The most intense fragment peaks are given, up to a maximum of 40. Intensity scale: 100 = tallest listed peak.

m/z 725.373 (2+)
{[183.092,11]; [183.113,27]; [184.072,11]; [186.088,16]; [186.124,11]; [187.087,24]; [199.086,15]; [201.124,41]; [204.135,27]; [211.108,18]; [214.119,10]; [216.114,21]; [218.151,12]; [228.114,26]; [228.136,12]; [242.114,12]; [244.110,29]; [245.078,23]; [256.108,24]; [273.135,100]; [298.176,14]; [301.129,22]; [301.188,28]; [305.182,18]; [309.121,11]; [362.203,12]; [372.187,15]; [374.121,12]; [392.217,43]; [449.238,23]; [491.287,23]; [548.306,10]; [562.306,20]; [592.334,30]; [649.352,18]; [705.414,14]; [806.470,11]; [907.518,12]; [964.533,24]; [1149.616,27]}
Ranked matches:
  NWGQGTTITVSSAK | 99%
Modifications: none | Share of listed intensity explained: 52% | Bond coverage: 10 of 13 | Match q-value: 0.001 | Precursor neutral mass: 1448.731 Da | Termini: one end was not made by the enzyme | Residues whose order the peaks leave open: N1-W2, G3-Q4, A13-K14
Ions assigned: 273.135 (a2); 392.217 (y4); 201.124 (y2-NH3); 592.334 (y6); 244.110 (int(WG)); 1149.616 (y12); 964.533 (y10); 491.287 (y5); 301.129 (b2); 216.114 (int(WG-CO)); 305.182 (y3); 186.088 (int(GQ)); 705.414 (y7); 907.518 (y9); 218.151 (y2); 806.470 (y8)

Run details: Enzyme used for proteolysis: trypsin. Instrument: Q Exactive; fragmentation: HCD.